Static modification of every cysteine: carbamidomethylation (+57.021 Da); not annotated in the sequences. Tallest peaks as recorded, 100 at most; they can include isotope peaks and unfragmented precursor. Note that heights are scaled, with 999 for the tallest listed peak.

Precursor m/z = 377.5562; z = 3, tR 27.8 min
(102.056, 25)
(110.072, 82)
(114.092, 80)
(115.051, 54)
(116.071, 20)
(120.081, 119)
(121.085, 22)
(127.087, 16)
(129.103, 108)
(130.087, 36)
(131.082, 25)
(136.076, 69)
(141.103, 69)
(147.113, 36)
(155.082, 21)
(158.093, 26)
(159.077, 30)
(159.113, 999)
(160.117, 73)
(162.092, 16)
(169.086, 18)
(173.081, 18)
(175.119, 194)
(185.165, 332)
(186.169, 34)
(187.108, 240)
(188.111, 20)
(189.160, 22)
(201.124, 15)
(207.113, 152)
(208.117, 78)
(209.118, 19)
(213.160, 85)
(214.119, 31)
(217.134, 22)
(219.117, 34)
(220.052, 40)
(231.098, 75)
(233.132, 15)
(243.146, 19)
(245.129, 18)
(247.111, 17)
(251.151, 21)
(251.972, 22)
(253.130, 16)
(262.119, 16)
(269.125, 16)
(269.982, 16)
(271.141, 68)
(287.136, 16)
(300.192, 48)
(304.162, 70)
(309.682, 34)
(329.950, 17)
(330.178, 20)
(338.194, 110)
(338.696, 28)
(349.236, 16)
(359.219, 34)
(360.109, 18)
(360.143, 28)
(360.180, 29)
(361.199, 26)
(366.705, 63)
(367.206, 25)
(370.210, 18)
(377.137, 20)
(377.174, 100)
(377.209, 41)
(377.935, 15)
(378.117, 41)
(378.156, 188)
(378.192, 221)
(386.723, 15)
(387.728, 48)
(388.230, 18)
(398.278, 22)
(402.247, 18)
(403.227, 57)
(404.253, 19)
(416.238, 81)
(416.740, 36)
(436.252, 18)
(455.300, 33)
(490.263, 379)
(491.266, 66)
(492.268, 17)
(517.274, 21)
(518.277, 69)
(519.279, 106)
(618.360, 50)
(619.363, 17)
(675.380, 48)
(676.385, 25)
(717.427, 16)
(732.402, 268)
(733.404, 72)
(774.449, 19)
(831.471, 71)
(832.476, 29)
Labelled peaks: 102.056 = immonium E | 158.093 = y1-NH3 | 159.113 = a2 | 160.117 = a2 M+1 | 175.119 = y1 | 185.165 = internal-VI-CO | 186.169 = internal-VI-CO M+1 | 187.108 = b2 | 188.111 = b2 M+1 | 213.160 = internal-VI | 287.136 = y2-NH3 | 300.192 = b3 | 304.162 = y2 | 330.178 = internal-K[GG]S | 366.705 = y5(2+) | 367.206 = y5(2+) M+1 | 403.227 = y3 | 416.238 = y6(2+) | 416.740 = y6(2+) M+1 | 455.300 = internal-IVK[GG] | 490.263 = y4 | 491.266 = y4 M+1 | 492.268 = y4 M+2 | 732.402 = y5 | 733.404 = y5 M+1 | 831.471 = y6 | 832.476 = y6 M+1
Hits:
- SVIVK[GG]SVER - near certain, 99%
Monoisotopic mass: 1129.6455 Da
Precursor mass error: +1.1 ppm
Intensity explained: 52%
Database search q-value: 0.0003
Source protein: Protein bicaudal C homolog 1 (BICC1, Q9H694)
Organism: Homo sapiens
Measured neutral mass: 1129.647 Da

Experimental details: The sample was obtained from Homo sapiens. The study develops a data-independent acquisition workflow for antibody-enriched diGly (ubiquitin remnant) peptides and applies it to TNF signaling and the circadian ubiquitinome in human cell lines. Sample details: strain: U2OS; material: cells; treatment: MG132 (proteasome inhibitor); dose: 10 µM; time: 4 h; medium: DMEM with 10% fetal bovine serum; extract: diGly (K-ε-GG) antibody enrichment; fraction: pool P2. The enzyme used for digestion was trypsin. Acquisition details: instrument Q Exactive, fragmentation HCD.